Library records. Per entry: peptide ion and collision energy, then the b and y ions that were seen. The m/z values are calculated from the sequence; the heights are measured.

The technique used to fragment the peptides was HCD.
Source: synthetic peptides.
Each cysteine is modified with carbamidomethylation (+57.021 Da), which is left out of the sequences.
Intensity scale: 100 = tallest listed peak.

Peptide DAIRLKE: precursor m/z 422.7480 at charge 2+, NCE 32
148.060 79 y1+
187.071 36 b2+
228.632 3 b4++
276.155 19 y2+
300.155 5 b3+
329.716 15 y5++
349.221 3 b6++
365.235 48 y6++
389.239 7 y3+
456.257 65 b4+
545.341 58 y4+
569.341 29 b5+
658.425 100 y5+
697.436 58 b6+
729.462 12 y6+

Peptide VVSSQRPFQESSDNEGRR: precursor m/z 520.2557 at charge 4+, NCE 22
199.144 11 b2+
569.272 1 y14+++
598.282 4 y15+++
627.293 100 y16+++
660.316 8 y17+++

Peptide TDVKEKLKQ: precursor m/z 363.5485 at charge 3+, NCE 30
147.076 100 y1+
217.082 32 b2+
275.171 36 y2+
387.248 60 y6++
388.255 21 y3+
436.782 57 y7++
494.295 61 y8++
516.350 19 y4+
645.393 57 y5+
773.488 29 y6+

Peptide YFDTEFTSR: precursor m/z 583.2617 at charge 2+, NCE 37
175.119 14 y1+
262.151 7 y2+
311.139 8 b2+
363.199 10 y3+
426.166 4 b3+
510.267 34 y4+
639.310 20 y5+
740.357 59 y6+
855.384 100 y7+
1002.453 30 y8+

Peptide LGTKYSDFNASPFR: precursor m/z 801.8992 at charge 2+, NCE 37
171.113 12 b2+
175.119 30 y1+
272.160 4 b3+
419.240 23 y3+
506.272 15 y4+
563.319 10 b5+
577.309 14 y5+
666.323 5 y11++
691.352 14 y6+
838.421 70 y7+
953.448 32 y8+
1040.480 90 y9+
1203.543 100 y10+
1331.638 11 y11+
1432.686 3 y12+

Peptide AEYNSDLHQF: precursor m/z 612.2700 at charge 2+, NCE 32
166.086 9 y1+
201.087 100 b2+
294.145 16 y2+
364.150 7 b3+
431.204 72 y3+
512.230 4 y8++
544.288 34 y4+
659.315 19 y5+
746.347 55 y6+
860.390 62 y7+
1023.453 57 y8+
1152.496 2 y9+

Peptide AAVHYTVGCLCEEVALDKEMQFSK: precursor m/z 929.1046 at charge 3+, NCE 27
143.081 4 b2+
147.113 15 y1+
234.145 24 y2+
242.150 6 b3+
379.209 70 b4+
381.213 16 y3+
449.229 13 y7++
480.224 4 b9++
506.742 4 y8++
509.272 7 y4+
536.766 7 b10++
542.272 43 b5+
563.284 10 y9++
598.803 25 y10++
616.781 7 b11++
640.312 19 y5+
643.320 24 b6+
648.337 12 y11++
681.302 12 b12++
712.858 15 y12++
742.388 27 b7+
745.824 39 b13++
769.355 13 y6+
777.379 6 y13++
795.358 9 b14++
799.410 9 b8+
830.877 9 b15++
857.395 7 y14++
897.450 34 y7+
913.937 6 y15++
959.440 18 b9+
993.952 9 y16++
1012.477 36 y8+
1022.463 58 y17++
1071.997 37 y18++
1072.524 61 b10+
1122.521 58 y19++
1125.561 31 y9+
1196.598 54 y10+
1203.050 13 b21++
1204.053 100 y20++
1232.555 9 b11+
1272.582 25 y21++
1295.666 19 y11+
1361.598 7 b12+
1424.709 7 y12+
1490.640 15 b13+
1553.752 6 y13+
1589.709 6 b14+
1660.746 4 b15+

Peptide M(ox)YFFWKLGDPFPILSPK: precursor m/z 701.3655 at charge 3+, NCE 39
147.113 20 y1+
244.166 82 y2+
311.106 38 b2+
327.713 11 y6++
331.198 56 y3+
444.282 25 y4+
449.773 2 y8++
458.174 47 b3+
557.366 9 y5+
605.243 6 b4+
654.419 100 y6+
656.387 9 y12++
791.322 3 b5+
801.487 9 y7+
898.540 47 y8+
1013.567 3 y9+
1032.501 1 b7+
1070.588 13 y10+
1089.523 2 b8+
1183.672 10 y11+
1204.550 3 b9+
1311.767 4 y12+

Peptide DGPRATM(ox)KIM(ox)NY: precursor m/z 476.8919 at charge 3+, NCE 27
173.056 33 b2+
182.081 93 y1+
213.608 3 b4++
249.127 4 b5++
296.124 17 y2+
299.651 9 b6++
373.169 5 b7++
426.210 6 b4+
437.216 7 b8++
443.159 6 y3+
493.758 19 b9++
497.247 11 b5+
567.276 100 b10++
580.284 18 y9++
598.294 17 b6+
624.297 70 b11++
628.810 57 y10++
657.321 10 y11++
684.339 11 y5+
745.330 15 b7+
831.374 4 y6+
873.425 5 b8+

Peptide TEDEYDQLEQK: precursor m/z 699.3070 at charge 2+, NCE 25
147.113 14 y1+
231.098 99 b2+
275.171 21 y2+
346.124 38 b3+
404.214 22 y3+
462.227 2 y7++
475.167 27 b4+
517.298 19 y4+
584.262 4 y9++
638.230 7 b5+
645.357 17 y5+
648.783 3 y10++
753.257 5 b6+
760.384 47 y6+
881.316 4 b7+
923.447 51 y7+
994.400 5 b8+
1052.490 22 y8+
1123.443 4 b9+
1167.516 100 y9+
1251.501 2 b10+
1296.559 2 y10+

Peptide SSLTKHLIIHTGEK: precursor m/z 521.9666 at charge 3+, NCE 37
147.113 38 y1+
175.071 41 b2+
276.155 8 y2+
286.145 22 y5++
327.682 4 b6++
333.177 36 y3+
342.687 7 y6++
384.224 15 b7++
389.203 13 b4+
399.229 2 y7++
434.225 100 y4+
524.301 65 y9++
565.838 4 b10++
571.283 96 y5+
588.348 9 y10++
638.872 23 y11++
654.357 15 b6+
684.367 73 y6+
695.414 16 y12++
738.930 7 y13++
767.441 27 b7+
797.452 67 y7+
880.525 15 b8+
910.536 43 y8+
993.609 4 b9+
1047.595 35 y9+

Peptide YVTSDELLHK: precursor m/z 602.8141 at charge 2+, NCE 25
147.113 4 y1+
263.139 48 b2+
284.172 8 y2+
364.187 7 b3+
397.256 3 y3+
471.748 33 y8++
510.340 2 y4+
521.282 8 y9++
566.246 2 b5+
639.382 4 y5+
754.409 6 y6+
841.441 17 y7+
942.489 100 y8+
1041.557 4 y9+
1058.515 3 b9+

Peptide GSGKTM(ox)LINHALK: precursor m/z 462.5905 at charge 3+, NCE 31
145.061 26 b2+
147.113 54 y1+
234.650 6 y4++
260.197 18 y2+
289.634 13 b6++
291.672 11 y5++
330.177 2 b4+
331.234 22 y3+
346.176 2 b7++
348.214 8 y6++
404.756 6 y7++
431.225 6 b5+
468.293 24 y4+
478.273 6 y8++
528.269 14 b10++
528.797 24 y9++
563.787 19 b11++
578.260 38 b6+
582.336 100 y5+
592.845 12 y10++
620.329 7 b12++
621.355 62 y11++
664.871 7 y12++
691.344 41 b7+
695.420 36 y6+
804.428 2 b8+
808.504 22 y7+
918.471 3 b9+
955.539 5 y8+
1056.587 5 y9+